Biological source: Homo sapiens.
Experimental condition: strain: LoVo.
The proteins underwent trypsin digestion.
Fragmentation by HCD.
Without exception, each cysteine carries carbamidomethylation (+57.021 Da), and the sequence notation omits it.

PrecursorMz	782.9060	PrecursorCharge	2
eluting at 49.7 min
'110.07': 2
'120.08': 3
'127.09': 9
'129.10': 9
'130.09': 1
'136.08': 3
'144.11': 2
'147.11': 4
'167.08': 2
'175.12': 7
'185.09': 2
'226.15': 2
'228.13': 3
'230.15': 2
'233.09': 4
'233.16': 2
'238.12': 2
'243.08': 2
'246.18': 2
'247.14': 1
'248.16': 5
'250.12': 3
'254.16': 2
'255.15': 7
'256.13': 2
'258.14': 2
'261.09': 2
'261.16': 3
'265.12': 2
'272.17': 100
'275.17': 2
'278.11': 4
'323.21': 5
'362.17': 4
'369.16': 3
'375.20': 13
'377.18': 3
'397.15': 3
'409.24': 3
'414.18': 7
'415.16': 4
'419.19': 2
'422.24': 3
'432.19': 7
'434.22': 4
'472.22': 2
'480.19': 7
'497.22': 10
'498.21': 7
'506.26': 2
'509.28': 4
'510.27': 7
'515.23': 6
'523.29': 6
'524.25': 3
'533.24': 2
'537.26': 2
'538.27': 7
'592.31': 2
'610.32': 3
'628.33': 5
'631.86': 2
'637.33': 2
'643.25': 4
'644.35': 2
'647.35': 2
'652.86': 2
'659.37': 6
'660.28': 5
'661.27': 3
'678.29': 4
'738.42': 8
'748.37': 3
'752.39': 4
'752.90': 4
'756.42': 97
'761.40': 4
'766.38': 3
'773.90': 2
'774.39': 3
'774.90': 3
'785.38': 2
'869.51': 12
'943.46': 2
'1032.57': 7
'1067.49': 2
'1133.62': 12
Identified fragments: {"147.11": "y1 +K", "248.16": "y2 +T", "434.22": "y4 +GE", "659.37": "y6 +PK", "756.42": "y7 +P", "869.51": "y8 +I", "1032.57": "y9 +Y", "1133.62": "y10 +T", "432.19": "b3 +[Carbamyl]-EMK", "533.24": "b4 +T", "129.10": "y1-H2O", "130.09": "y1-NH3", "230.15": "y2-H2O", "738.42": "y7-H2O", "414.18": "b3-H2O", "415.16": "b3-NH3", "515.23": "b4-H2O", "678.29": "b5-H2O", "773.90": "parent-H2O^2+", "774.39": "parent-NH3^2+", "323.21": "internal PPK", "524.25": "internal MKTY", "610.32": "internal PPKGET", "136.08": "Imm-Y"}
Sequence: [Carbamyl]-EMKTYIPPKGETK
Estimated confidence: likely
Alternative assignments: EMK[Carbamyl]TYIPPKGETK - unlikely
Protein match: High mobility group protein B1 (HMGB1, P09429)
Protein positions: 74-86